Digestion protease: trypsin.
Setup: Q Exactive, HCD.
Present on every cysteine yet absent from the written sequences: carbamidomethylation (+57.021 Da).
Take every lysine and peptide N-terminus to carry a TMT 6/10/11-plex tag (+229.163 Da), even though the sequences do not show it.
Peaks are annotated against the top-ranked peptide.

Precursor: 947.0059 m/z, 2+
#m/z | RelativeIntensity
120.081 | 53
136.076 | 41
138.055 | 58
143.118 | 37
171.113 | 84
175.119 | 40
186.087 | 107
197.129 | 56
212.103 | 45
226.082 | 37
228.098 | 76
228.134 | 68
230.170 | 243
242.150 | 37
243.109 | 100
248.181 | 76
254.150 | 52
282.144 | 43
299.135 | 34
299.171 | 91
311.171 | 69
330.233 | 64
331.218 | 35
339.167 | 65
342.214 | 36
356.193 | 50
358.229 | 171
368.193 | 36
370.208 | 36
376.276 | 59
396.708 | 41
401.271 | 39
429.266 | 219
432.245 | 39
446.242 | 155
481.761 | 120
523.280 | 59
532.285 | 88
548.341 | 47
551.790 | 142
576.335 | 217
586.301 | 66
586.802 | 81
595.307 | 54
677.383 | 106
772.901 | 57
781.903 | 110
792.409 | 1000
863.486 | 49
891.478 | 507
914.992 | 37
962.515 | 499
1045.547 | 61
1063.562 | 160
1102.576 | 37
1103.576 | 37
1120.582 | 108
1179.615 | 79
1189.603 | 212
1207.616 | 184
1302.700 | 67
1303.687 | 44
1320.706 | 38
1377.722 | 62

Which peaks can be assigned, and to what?
- F immonium, 120.081
- internal VA-CO, 143.118
- internal VA, 171.113
- internal GQ, 186.087
- internal GLG, 228.134
- whole tag, 230.170
- internal LGA, 242.150
- internal GQG, 243.109
- internal LGQ, 299.171
- a(1), 330.233
- internal LGQG, 356.193
- b(1), 358.229
- a(2), 401.271
- b(2), 429.266
- a(3), 548.341
- b(3), 576.335
- b(4), 677.383
- b(5), 792.409
- a(6), 863.486
- b(6), 891.478
- b(7), 962.515
- b(8)-H2O, 1045.547
- b(8), 1063.562
- b(9)-H2O, 1102.576
- b(9)-H2O 13C, 1103.576
- b(9), 1120.582
- a(10), 1179.615
- b(10)-H2O, 1189.603
- b(10), 1207.616
- b(11)-H2O, 1302.700
- b(11), 1320.706
- b(12), 1377.722

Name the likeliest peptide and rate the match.
- QAFTDVATGSLGQGLGAA (90%)

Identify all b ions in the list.
b1, b2, b3, b4, b5, b6, b7, b8, b9, b10, b11 and b12.

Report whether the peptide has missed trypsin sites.
No missed cleavages.

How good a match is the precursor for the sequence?
The deviation from the calculated m/z of 946.9994 is +6.9 ppm.